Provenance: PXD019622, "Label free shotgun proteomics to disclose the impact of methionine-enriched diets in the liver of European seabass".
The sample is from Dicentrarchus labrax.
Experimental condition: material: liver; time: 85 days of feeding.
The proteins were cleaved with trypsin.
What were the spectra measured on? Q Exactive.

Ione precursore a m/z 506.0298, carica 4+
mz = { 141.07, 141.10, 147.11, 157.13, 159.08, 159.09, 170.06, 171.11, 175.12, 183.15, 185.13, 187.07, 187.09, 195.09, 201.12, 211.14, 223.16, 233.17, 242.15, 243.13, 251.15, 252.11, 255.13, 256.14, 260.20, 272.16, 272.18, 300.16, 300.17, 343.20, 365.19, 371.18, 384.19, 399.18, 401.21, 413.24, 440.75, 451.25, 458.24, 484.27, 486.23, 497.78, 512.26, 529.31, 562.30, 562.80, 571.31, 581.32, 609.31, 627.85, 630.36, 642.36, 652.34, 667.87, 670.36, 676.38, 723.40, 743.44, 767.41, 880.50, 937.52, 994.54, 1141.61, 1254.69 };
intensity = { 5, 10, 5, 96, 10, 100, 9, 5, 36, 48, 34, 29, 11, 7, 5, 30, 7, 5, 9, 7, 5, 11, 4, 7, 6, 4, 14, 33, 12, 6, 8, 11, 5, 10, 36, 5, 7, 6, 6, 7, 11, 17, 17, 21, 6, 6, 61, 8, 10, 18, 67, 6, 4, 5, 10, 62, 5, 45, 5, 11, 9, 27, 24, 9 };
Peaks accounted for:
m/z 175.12: y1
m/z 401.21: y3
m/z 529.31: y4
m/z 630.36: y5
m/z 743.44: y6
m/z 440.75: y7^2+
m/z 937.52: y8
m/z 994.54: y9
m/z 497.78: y9^2+
m/z 571.31: y10^2+
m/z 1254.69: y11
m/z 627.85: y11^2+
m/z 676.38: y12^2+
m/z 451.25: y12^3+
m/z 185.13: b2
m/z 242.15: b3
m/z 670.36: b6
m/z 767.41: b7
m/z 880.50: b8
m/z 1141.61: b11
m/z 384.19: y3-NH3
m/z 562.30: y10-H2O^2+
m/z 652.34: b6-H2O
m/z 157.13: a2
m/z 642.36: a6
m/z 159.08: int GE-CO
m/z 171.11: int LG
m/z 183.15: int PL-CO
m/z 187.07: int GE
m/z 195.09: int GH
m/z 211.14: int PL
m/z 223.16: int HL-CO
m/z 243.13: int EL
m/z 251.15: int HL
m/z 252.11: int GGH
m/z 272.18: int LW-CO
m/z 300.16: int LGE
m/z 300.17: int LW
m/z 365.19: int GGHL
m/z 399.18: int FGGH
m/z 413.24: int LGEL
m/z 486.23: int GELW
m/z 609.31: int PLFGGH
m/z 159.09: imm. W
m/z 562.80: y10-H2O^2+ M+1
Peptide call: ALGELWPLFGGHLTKPER (99%)
Precursor error: +0.3 ppm | Cleavages seen: 13 of 17 | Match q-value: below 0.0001 | Source protein: ATP-binding cassette sub-family D member 3 (abcd3a, A0A8C4HLA8) | Species: Dicentrarchus labrax